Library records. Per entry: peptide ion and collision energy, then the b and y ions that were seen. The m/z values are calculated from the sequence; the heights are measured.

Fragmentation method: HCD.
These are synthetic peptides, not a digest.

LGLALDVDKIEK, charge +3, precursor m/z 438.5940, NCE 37
147.113 49 y1
171.113 100 b2
276.155 21 y2
389.239 19 y3
423.732 15 y7^2+
480.274 10 y8^2+
517.334 33 y4
632.361 30 y5
731.430 34 y6
846.457 68 y7
959.541 18 y8
1030.578 16 y9

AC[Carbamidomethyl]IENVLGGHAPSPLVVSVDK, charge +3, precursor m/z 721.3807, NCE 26
147.113 3 y1
232.075 45 b2
262.140 3 y2
345.159 8 b3
361.208 1 y3
428.761 1 y8^2+
448.240 5 y4
474.202 3 b4
520.803 2 y10^2+
526.253 2 b10^2+
547.309 6 y5
556.322 1 y11^2+
561.772 4 b11^2+
588.245 1 b5
624.851 3 y12^2+
646.377 1 y6
653.362 4 y13^2+
681.872 22 y14^2+
687.313 6 b6
738.414 34 y15^2+
787.949 10 y16^2+
808.417 1 b16^2+
844.970 25 y17^2+
856.514 4 y8
901.467 1 b18^2+
909.491 64 y18^2+
966.033 100 y19^2+
1040.599 23 y10
1046.049 1 y20^2+
1111.636 7 y11
1362.738 3 y14

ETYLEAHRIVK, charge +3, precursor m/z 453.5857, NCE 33
147.113 36 y1
231.098 5 b2
246.181 12 y2
258.187 3 y4^2+
326.716 25 y5^2+
359.265 4 y3
362.235 56 y6^2+
426.756 66 y7^2+
483.298 100 y8^2+
515.366 20 y4
564.830 36 y9^2+
615.354 4 y10^2+
652.425 34 y5
723.462 51 y6
852.505 56 y7
965.589 11 y8